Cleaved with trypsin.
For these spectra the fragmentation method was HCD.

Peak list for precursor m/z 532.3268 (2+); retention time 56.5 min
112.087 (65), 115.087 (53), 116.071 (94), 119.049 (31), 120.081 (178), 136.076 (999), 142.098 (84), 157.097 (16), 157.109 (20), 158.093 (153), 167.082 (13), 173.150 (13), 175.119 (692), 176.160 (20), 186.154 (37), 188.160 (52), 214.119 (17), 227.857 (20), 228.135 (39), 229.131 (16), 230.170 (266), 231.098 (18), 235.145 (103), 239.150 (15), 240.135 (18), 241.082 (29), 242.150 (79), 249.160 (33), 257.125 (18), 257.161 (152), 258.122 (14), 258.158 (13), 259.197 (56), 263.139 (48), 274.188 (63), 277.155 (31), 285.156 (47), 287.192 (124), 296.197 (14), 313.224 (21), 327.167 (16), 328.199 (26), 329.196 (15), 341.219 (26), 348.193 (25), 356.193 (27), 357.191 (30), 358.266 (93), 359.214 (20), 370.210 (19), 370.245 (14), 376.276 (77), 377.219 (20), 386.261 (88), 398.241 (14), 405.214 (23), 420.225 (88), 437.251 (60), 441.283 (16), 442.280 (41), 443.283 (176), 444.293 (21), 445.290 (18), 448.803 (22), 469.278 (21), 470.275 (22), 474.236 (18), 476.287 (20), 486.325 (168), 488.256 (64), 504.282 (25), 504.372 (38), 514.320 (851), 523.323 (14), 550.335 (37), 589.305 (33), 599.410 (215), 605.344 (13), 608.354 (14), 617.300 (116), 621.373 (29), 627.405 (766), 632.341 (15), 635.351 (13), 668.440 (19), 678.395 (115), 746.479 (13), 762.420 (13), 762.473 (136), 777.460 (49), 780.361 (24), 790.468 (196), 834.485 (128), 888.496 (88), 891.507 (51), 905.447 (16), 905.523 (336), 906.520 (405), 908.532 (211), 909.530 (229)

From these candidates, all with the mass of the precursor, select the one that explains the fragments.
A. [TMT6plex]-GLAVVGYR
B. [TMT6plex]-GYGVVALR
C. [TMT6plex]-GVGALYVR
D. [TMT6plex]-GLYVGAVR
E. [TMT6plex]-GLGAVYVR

C, [TMT6plex]-GVGALYVR. Looking at matched b and y ions, we get 3 for A, 3 for B, 13 for C, 5 for D and 7 for E.

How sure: 0.99
Marked peaks:
| m/z | ion |
|---|---|
| 112.087 | immonium R-NH3 |
| 136.076 | immonium Y |
| 157.097 | int. VG |
| 157.109 | y1-H2O |
| 158.093 | y1-NH3 |
| 175.119 | y1 |
| 228.135 | int. VGA |
| 230.170 | whole tag |
| 235.145 | int. YV-CO |
| 242.150 | int. GAL |
| 249.160 | int. LY-CO |
| 257.161 | y2-NH3 |
| 259.197 | a1 |
| 263.139 | int. YV |
| 274.188 | y2 |
| 277.155 | int. LY |
| 287.192 | b1 |
| 341.219 | int. VGAL |
| 348.193 | int. ALY |
| 358.266 | a2 |
| 386.261 | b2 |
| 405.214 | int. GALY |
| 420.225 | y3-NH3 |
| 437.251 | y3 |
| 443.283 | b3 |
| 486.325 | a4 |
| 514.320 | b4 |
| 523.323 | p-H2O^2 |
| 550.335 | y4 |
| 599.410 | a5 |
| 621.373 | y5 |
| 627.405 | b5 |
| 678.395 | y6 |
| 762.473 | a6 |
| 777.460 | y7 |
| 790.468 | b6 |